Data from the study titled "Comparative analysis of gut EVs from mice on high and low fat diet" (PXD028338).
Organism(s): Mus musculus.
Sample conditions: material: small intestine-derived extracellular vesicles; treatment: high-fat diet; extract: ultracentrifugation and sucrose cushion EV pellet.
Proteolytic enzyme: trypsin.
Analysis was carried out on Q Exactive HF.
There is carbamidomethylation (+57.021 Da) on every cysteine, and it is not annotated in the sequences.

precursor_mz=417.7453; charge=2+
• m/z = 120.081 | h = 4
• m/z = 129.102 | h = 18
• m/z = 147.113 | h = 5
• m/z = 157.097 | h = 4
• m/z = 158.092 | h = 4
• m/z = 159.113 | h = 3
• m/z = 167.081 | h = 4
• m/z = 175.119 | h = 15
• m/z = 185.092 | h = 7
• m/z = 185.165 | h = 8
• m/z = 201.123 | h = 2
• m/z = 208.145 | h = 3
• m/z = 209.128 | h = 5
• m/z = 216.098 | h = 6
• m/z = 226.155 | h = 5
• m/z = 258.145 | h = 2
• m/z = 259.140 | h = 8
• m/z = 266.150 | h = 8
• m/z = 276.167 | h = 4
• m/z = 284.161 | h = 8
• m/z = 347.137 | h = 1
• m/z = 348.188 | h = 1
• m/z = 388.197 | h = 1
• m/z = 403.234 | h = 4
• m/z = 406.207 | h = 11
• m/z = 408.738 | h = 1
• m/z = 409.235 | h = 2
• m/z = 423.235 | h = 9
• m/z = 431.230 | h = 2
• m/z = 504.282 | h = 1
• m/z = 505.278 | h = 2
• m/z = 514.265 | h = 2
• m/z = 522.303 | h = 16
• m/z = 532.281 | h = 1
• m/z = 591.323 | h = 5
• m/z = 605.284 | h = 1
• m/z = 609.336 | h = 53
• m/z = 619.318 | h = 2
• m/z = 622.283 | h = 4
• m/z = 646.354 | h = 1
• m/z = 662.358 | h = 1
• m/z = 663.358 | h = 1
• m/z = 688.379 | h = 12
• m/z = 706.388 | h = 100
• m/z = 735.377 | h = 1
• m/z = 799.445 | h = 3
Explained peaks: 175.119 y1; 276.167 y2; 423.235 y3; 522.303 y4; 609.336 y5; 706.388 y6; 226.155 b2; 158.092 y1-NH3; 259.140 y2-NH3; 406.207 y3-NH3; 505.278 y4-NH3; 591.323 y5-H2O; 688.379 y6-H2O; 208.145 b2-H2O; 209.128 b2-NH3; 408.738 p-H2O++; 409.235 p-NH3++; 157.097 int(PS-CO); 167.081 int(PS-H2O); 185.092 int(PS); 266.150 int(PSV-H2O); 284.161 int(PSV); 431.230 int(PSVF); 120.081 immonium F
Ranking:
  KPSVFTR - 99%
Elemental formula: C38H63N11O10; Monoisotopic mass: 833.4759 Da; Error: +0.1 ppm; Explained intensity: 81%; Cleavages seen: 6 of 6; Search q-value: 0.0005; Source protein: Chymotrypsin-like elastase family member 2A (Cela2a, P05208); Observed mass: 833.476 Da; Order taken from the database: none